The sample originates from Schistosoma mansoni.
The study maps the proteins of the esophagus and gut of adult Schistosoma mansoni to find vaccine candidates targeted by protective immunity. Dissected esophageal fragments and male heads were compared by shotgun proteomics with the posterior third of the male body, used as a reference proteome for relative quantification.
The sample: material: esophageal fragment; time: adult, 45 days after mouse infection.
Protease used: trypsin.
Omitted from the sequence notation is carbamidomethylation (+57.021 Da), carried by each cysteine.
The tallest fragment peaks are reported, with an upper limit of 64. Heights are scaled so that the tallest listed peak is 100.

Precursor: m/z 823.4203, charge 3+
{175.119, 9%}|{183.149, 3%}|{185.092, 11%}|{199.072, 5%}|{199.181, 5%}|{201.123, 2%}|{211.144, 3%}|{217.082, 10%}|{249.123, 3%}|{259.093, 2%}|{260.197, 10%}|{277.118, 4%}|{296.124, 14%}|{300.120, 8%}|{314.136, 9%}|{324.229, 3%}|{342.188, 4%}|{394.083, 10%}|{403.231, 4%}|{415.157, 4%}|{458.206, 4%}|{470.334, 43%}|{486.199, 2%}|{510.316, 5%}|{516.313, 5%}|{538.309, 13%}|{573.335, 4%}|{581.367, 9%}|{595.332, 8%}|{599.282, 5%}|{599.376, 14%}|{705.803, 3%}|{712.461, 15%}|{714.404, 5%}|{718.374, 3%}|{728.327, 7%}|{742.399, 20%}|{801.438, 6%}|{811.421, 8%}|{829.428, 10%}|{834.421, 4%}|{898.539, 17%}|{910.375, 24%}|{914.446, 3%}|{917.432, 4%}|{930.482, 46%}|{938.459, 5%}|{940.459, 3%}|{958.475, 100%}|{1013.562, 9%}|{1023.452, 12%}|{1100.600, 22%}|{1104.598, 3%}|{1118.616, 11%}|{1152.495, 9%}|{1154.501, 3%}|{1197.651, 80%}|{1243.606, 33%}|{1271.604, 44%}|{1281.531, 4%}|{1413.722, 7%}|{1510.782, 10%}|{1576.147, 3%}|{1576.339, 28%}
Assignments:
260.197 → y2
470.334 → y4
599.376 → y5
712.461 → y6
898.539 → y7
1013.562 → y8
1100.600 → y9
1197.651 → y10
1413.722 → y12
1510.782 → y13
342.188 → b3
538.309 → b5
595.332 → b6
742.399 → b7
829.428 → b8
958.475 → b9
1271.604 → b12
581.367 → y5-H2O
811.421 → b8-H2O
940.459 → b9-H2O
510.316 → a5
714.404 → a7
801.438 → a8
930.482 → a9
1243.606 → a12
183.149 → internal-PI-CO
185.092 → internal-PS
199.072 → internal-SE-H2O
211.144 → internal-PI
217.082 → internal-SE
296.124 → internal-SEP-H2O
300.120 → internal-PSD
314.136 → internal-SEP
324.229 → internal-PIL
486.199 → internal-PSDW
599.282 → internal-PSDWI
728.327 → internal-PSDWIE
Possible identities:
* ARNPVGFSEPSEPSDWIEPILK (firm, 99%)
PTMs: none | Elemental formula: C112H170N28O35 | Theoretical neutral mass: 2467.2383 Da | Precursor error: +0.3 ppm | Intensity explained: 78% | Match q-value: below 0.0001 | Source protein: Titin (A0A5K4F423) | Location: 3495-3516 | Taxon: Schistosoma mansoni | Precursor neutral mass: 2467.239 Da | Residues the ladder does not order: A1-N3, P4-V5, S11-E12, P19-I20, L21-K22